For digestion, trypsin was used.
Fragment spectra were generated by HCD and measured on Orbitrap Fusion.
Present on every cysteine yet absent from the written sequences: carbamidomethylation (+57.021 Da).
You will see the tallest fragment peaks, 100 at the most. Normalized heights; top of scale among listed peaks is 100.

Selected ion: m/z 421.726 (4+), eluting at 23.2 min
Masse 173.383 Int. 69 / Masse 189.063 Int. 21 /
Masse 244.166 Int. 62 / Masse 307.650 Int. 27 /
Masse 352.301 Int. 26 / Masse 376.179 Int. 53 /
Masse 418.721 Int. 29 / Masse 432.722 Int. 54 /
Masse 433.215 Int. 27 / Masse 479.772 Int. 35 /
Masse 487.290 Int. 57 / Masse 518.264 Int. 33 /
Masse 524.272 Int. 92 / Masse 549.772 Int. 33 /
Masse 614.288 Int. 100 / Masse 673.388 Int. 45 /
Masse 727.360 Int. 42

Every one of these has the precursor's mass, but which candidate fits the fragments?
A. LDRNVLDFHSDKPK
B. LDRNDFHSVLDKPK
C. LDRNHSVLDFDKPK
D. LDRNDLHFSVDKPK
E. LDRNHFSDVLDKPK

Result: D, LDRNDLHFSVDKPK. Looking at matched b and y ions, we get 3 for A, 5 for B, 3 for C, 8 for D and 3 for E.

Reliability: 99%
Peak labels:
  244.166 y2
  307.650 b5(2+)
  432.722 b7(2+)
  487.290 y4
  524.272 y13(3+)
  549.772 b9(2+)
  614.288 b5
  673.388 y6